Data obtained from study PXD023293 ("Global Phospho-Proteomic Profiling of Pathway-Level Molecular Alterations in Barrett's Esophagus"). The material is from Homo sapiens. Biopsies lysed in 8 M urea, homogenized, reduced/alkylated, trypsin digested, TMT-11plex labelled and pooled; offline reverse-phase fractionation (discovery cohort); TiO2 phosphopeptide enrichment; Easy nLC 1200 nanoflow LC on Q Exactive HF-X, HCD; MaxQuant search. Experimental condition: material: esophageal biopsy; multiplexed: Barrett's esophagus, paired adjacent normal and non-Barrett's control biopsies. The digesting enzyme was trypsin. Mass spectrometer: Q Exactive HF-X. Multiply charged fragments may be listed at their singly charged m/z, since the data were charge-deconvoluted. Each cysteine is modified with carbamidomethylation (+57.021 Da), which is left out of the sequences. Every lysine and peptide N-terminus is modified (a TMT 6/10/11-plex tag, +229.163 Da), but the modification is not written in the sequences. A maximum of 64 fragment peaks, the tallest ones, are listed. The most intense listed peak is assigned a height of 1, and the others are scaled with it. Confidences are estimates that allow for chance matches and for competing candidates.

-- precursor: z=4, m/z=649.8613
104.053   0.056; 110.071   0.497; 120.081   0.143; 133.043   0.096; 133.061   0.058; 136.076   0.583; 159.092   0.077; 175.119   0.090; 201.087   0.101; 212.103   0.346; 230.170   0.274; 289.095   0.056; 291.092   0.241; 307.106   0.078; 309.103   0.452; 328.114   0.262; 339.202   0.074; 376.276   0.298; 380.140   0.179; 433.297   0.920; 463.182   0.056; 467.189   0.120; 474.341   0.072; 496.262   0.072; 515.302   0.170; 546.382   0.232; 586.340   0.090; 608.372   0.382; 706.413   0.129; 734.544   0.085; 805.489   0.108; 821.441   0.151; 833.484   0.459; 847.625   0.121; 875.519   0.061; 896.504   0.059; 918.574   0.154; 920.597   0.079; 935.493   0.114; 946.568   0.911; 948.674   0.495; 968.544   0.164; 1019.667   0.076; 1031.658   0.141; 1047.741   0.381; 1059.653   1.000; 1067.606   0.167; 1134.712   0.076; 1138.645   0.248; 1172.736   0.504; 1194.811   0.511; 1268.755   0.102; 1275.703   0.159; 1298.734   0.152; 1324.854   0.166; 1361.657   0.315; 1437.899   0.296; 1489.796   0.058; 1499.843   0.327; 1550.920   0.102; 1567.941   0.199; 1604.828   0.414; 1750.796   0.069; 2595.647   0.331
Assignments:
110.071 → imm. H
133.043 → imm. C(cam)
136.076 → imm. Y
230.170 → whole tag
328.114 → internal PDD
339.202 → internal PQL
376.276 → y1
433.297 → y2
546.382 → y3
608.372 → b3
706.413 → y4
805.489 → a5
821.441 → y5
833.484 → b5
918.574 → a6
946.568 → b6
1031.658 → a7
1059.653 → b7
1172.736 → b8
1499.843 → b11
Match: QLHPQLLLPDDYLDCLGK (secure, 99%)
Modifications: only the fixed ones
Error: +0.9 ppm
Backbone bonds with an ion: 11 of 17
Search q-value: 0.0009
Protein match: Glypican-1 (GPC1, P35052)
Species: Homo sapiens
Residues whose order the peaks leave open: Q1-H3, P4-Q5, P9-D11, Y12-L13